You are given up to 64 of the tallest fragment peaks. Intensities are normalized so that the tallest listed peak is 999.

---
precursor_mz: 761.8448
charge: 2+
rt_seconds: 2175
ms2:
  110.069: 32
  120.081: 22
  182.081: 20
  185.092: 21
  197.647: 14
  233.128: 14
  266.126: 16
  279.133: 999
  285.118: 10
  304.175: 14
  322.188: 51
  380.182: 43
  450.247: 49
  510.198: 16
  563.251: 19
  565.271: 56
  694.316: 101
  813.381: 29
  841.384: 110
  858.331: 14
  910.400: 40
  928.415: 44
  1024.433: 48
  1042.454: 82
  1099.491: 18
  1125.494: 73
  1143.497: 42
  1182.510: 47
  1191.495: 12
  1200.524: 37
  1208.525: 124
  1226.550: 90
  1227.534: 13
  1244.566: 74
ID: ALHQDEFSNTTPY
Chance of being right: 99%
Alternatives: none found
Modifications: none | Elemental formula: C67H95N17O24 | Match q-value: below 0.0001 | Protein: Calcium-binding protein cnx1 (SMACR_04852, A0A8S8ZU24) | Location: 165-177 | Taxon: Sordaria macrospora | Cleavage: one end was not made by the enzyme | Stretches of unproven order: A1-H3
Peak identities: 279.133 = y2 | 841.384 = b7 | 694.316 = b6 | 1226.550 = b11-H2O | 1042.454 = b9 | 1244.566 = b11 | 1125.494 = b10-H2O | 565.271 = b5 | 322.188 = b3 | 450.247 = b4 | 928.415 = b8 | 380.182 = y3 | 1143.497 = b10 | 910.400 = b8-H2O | 110.069 = imm H | 120.081 = imm F | 182.081 = y1 | 563.251 = b10-H2O^2+ | 266.126 = internal-HQ | 304.175 = b3-H2O | 1227.534 = b11-NH3

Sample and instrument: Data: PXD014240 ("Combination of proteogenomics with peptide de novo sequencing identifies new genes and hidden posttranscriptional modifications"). The analysed material came from Sordaria macrospora. The sample: strain: R19027 (wild type); genotype: wild type; genome: PRJNA391581; material: mycelium; time: 7 days; medium: BMM liquid medium; method: trypsin digestion, pH 8. The proteins had been digested by trypsin.